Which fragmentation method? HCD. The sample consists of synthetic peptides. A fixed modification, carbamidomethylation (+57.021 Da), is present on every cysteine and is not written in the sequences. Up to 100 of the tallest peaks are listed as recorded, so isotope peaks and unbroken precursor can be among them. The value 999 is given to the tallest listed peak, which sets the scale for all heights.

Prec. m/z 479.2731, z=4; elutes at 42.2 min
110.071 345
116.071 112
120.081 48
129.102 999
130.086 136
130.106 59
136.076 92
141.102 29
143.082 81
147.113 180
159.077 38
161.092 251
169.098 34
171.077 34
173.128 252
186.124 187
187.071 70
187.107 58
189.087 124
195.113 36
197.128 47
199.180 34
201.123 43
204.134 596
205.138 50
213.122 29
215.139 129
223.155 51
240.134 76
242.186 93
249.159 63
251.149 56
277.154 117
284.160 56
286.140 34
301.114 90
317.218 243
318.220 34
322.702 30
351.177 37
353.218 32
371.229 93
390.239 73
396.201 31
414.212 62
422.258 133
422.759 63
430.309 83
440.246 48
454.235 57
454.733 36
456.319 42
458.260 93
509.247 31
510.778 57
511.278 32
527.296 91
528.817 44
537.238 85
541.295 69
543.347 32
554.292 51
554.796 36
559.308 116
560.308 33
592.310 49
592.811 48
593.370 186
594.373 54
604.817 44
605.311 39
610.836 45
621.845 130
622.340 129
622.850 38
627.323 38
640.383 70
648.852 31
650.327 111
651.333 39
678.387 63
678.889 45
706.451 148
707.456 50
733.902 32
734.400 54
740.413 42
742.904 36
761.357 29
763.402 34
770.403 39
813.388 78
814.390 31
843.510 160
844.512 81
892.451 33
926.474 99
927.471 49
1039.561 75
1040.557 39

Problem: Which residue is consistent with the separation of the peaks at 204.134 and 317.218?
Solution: The gap is 113.084, which matches leucine or isoleucine (L/I), residue mass 113.084.

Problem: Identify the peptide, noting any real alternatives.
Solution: TSLKEIGENVHIYLIGK (near certain)

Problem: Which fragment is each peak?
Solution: 129.102 y1-H2O; 204.134 y2; 110.071 immonium H; 173.128 internal SL-CO; 161.092 a2; 317.218 y3; 186.124 y2-H2O; 593.370 y5; 147.113 y1; 843.510 y7; 706.451 y6; 130.086 y1-NH3; 422.258 y7^2; 621.845 y11^2; 189.087 b2; 277.154 internal IY; 559.308 b5; 458.260 internal SLKE; 242.186 internal LK; 371.229 internal LKE; 136.076 immonium Y; 527.296 internal HIYL; 301.114 internal GEN; 844.512 y7 isotope; 390.239 internal IYL; 187.071 internal GE; 541.295 b5-H2O; 249.159 internal IY-CO; 678.387 y12^2; 422.759 y7^2 isotope; 414.212 internal HIY; 130.106 y1-H2O isotope; 187.107 y2-NH3; 284.160 b3-H2O; 251.149 internal HI; 734.400 y13-NH3^2; 594.373 y5 isotope; 223.155 internal HI-CO; 205.138 y2 isotope; 707.456 y6 isotope; 678.889 y12^2 isotope; 604.817 b11^2; 528.817 y9^2; 201.123 internal SL; 159.077 internal GE-CO; 351.177 internal NVH; 171.077 b2-H2O; 318.220 y3 isotope; 560.308 b5 isotope; 733.902 y13-H2O^2; 353.218 internal LKE-H2O

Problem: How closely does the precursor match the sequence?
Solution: A theoretical m/z of 479.2728 puts the error at +0.6 ppm.

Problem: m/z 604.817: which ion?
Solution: The signal at m/z 604.817 is annotated b11^2: the first 11 residues (TSLKEIGENVH), charge 2+.